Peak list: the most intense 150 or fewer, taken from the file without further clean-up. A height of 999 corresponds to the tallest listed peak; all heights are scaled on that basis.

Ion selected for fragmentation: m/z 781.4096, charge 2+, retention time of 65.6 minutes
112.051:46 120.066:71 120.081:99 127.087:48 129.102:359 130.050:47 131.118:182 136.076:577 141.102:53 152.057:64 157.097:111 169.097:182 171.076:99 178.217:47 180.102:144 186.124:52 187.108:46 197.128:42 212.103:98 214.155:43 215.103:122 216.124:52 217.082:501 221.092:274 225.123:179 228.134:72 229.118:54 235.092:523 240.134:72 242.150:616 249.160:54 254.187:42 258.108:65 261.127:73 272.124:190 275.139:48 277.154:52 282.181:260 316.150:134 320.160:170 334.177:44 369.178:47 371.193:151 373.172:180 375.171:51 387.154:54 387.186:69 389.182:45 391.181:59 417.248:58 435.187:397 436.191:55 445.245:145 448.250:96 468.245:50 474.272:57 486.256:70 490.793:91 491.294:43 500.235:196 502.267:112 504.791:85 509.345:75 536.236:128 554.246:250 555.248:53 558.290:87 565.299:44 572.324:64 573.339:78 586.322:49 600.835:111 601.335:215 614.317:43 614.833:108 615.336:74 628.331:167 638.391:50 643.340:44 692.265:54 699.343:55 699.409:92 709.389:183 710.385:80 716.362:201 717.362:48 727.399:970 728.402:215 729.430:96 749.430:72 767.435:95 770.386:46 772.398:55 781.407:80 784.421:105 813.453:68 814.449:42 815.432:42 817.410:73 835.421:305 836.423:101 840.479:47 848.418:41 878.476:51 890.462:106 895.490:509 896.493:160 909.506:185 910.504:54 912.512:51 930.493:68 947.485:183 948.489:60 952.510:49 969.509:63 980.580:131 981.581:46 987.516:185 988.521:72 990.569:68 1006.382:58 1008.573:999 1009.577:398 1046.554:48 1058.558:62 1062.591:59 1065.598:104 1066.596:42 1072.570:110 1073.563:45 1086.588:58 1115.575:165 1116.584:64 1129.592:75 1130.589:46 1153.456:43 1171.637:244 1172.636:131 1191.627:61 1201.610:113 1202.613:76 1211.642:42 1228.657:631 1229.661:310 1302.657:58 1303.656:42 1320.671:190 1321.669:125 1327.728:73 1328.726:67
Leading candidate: LQEEKVPAIYGVDT (99%)
Molecular formula: C70H112N16O24 | Precursor mass error: +0.7 ppm | Explained intensity: 71% | Cleavages seen: 11 of 13 | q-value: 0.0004 | Observed mass: 1560.805 Da | Stretches of unproven order: L1-Q2, P7-A8
Peak assignments: 120.066 -> y1; 235.092 -> y2; 391.181 -> y4; 554.246 -> y5; 835.421 -> y8; 1062.591 -> y10; 1191.627 -> y11; 1320.671 -> y12; 242.150 -> b2; 371.193 -> b3; 500.235 -> b4; 628.331 -> b5; 727.399 -> b6; 895.490 -> b8; 448.250 -> b8^2+; 1008.573 -> b9; 504.791 -> b9^2+; 1171.637 -> b10; 586.322 -> b10^2+; 1228.657 -> b11; 614.833 -> b11^2+; 1327.728 -> b12; 217.082 -> y2-H2O; 316.150 -> y3-H2O; 373.172 -> y4-H2O; 536.236 -> y5-H2O; 817.410 -> y8-H2O; 1302.657 -> y12-H2O; 225.123 -> b2-NH3; 709.389 -> b6-H2O; 990.569 -> b9-H2O; 1211.642 -> b11-NH3; 214.155 -> a2; 699.409 -> a6; 980.580 -> a9; 772.398 -> precursor-H2O^2+; 781.407 -> precursor^2+; 129.102 -> int(GV-CO); 141.102 -> int(PA-CO); 157.097 -> int(GV); 169.097 -> int(PA); 187.108 -> int(VD-CO); 197.128 -> int(VP); 215.103 -> int(VD); 221.092 -> int(YG); 249.160 -> int(IY-CO); 258.108 -> int(QE); 272.124 -> int(GVD); 277.154 -> int(IY); 282.181 -> int(PAI); 320.160 -> int(YGV); 334.177 -> int(IYG); 369.178 -> int(EEK-H2O); 387.154 -> int(QEE); 387.186 -> int(EEK); 435.187 -> int(YGVD); 445.245 -> int(PAIY); 486.256 -> int(EEKV); 502.267 -> int(PAIYG); 601.335 -> int(PAIYGV); 136.076 -> imm. Y; 436.191 -> int(YGVD) isotope; 555.248 -> y5 isotope; 615.336 -> b11^2+ isotope; 728.402 -> b6 isotope; 836.423 -> y8 isotope; 896.493 -> b8 isotope; 981.581 -> a9 isotope; 1009.577 -> b9 isotope; 1172.636 -> b10 isotope; 1229.661 -> b11 isotope; 1303.656 -> y12-H2O isotope; 1321.669 -> y12 isotope; 1328.726 -> b12 isotope

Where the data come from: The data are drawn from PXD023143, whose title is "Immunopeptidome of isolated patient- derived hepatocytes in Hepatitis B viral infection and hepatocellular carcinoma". Organism(s): Homo sapiens. Conditions of this sample: extract: HLA-I bound peptides (immunoprecipitation). The workflow contained no protease digestion step. Instrument: Orbitrap Fusion Lumos; fragmentation: HCD.